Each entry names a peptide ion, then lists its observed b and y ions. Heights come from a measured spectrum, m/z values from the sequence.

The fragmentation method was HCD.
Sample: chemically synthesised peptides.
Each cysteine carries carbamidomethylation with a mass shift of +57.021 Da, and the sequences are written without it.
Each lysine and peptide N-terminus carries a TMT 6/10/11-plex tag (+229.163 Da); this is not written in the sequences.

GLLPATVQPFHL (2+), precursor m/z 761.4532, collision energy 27
269.1608 59 y_2
287.1917 2 b_1
400.2757 8 b_2
416.2292 3 y_3
513.2820 86 y_4
513.3598 34 b_3
641.3406 8 y_5
681.4497 7 b_5
695.9059 94 b_11(2+)
740.4090 3 y_6
782.4974 16 b_6
841.4567 2 y_7
881.5658 26 b_7
912.4938 1 y_8
1009.6243 100 b_8
1122.6306 3 y_10
1253.7455 34 b_10

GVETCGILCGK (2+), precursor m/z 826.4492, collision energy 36
287.1917 49 b_1
376.2757 78 y_1
386.2601 56 b_2
433.2972 62 y_2
515.3027 80 b_3
593.3278 100 y_3
616.3503 29 b_4
706.4119 86 y_4
776.3810 36 b_5
819.4960 11 y_5
833.4025 69 b_6
876.5175 58 y_6
946.4865 83 b_7
1036.5481 35 y_7
1059.5706 53 b_8
1137.5958 50 y_8
1219.6012 14 b_9
1266.6383 39 y_9

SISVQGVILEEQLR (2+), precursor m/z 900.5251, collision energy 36
175.1190 4 y_1
288.2030 1 y_2
317.2022 7 b_1
416.2616 3 y_3
430.2863 5 b_2
517.3184 7 b_3
545.3042 4 y_4
616.3867 4 b_4
674.3468 1 y_5
744.4453 4 b_5
787.4308 2 y_6
801.4668 4 b_6
900.5149 100 y_7
999.5833 1 y_8
1013.6193 4 b_8
1056.6047 5 y_9
1126.7034 1 b_9
1184.6633 5 y_10
1255.7460 2 b_10
1283.7318 2 y_11
1370.7638 6 y_12
1384.7885 1 b_11
1483.8479 2 y_13
1512.8470 1 b_12
1625.9312 1 b_13

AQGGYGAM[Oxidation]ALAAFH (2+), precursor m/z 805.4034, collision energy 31
156.0768 100 y_1
301.2073 6 b_1
303.1452 48 y_2
374.1823 20 y_3
429.2659 6 b_2
445.2194 15 y_4
486.2874 3 b_3
543.3088 4 b_4
558.3035 4 y_5
629.3406 2 y_6
706.3721 9 b_5
763.3936 7 b_6
834.4307 19 b_7
981.4661 6 b_8
1052.5033 14 b_9
1165.5873 8 b_10
1236.6244 9 b_11
1307.6615 10 b_12
1454.7300 6 b_13

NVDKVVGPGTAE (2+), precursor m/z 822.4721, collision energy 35
148.0604 7 y_1
344.2131 22 b_1
443.2816 14 b_2
474.2195 28 y_5
531.2409 36 y_6
557.3552 100 b_6(2+)
558.3085 73 b_3
585.8660 75 b_7(2+)
630.3093 5 y_7
634.3923 5 b_8(2+)
662.9031 53 b_9(2+)
713.4269 76 b_10(2+)
748.9455 62 b_11(2+)
915.5664 30 b_4
1014.6348 52 b_5
1086.6356 30 y_9
1113.7032 45 b_6
1170.7247 28 b_7
1201.6626 9 y_10
1300.7310 6 y_11

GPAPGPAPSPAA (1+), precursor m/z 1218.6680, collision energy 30
258.1448 14 y_3
287.1917 8 b_1
384.2444 4 b_2
442.2296 23 y_5
455.2816 67 b_3
513.2667 2 y_6
552.3343 5 b_4
609.3558 32 b_5
610.3195 12 y_7
667.3409 3 y_8
706.4086 6 b_6
764.3937 100 y_9
777.4457 75 b_7
835.4308 5 y_10
874.4984 2 b_8
932.4836 17 y_11
961.5305 29 b_9
1129.6204 11 b_11

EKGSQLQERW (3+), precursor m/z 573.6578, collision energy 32
205.0972 16 y_1
358.7390 14 b_2(2+)
359.2128 14 b_1
361.1983 36 y_2
387.2497 9 b_3(2+)
430.7657 21 b_4(2+)
490.2408 5 y_3
494.7950 76 b_5(2+)
551.3370 76 b_6(2+)
615.3663 100 b_7(2+)
618.2994 13 y_4
679.8876 97 b_8(2+)
680.8804 46 y_9(2+)
731.3835 13 y_5
859.4421 8 y_6
946.4741 7 y_7
1003.4955 15 y_8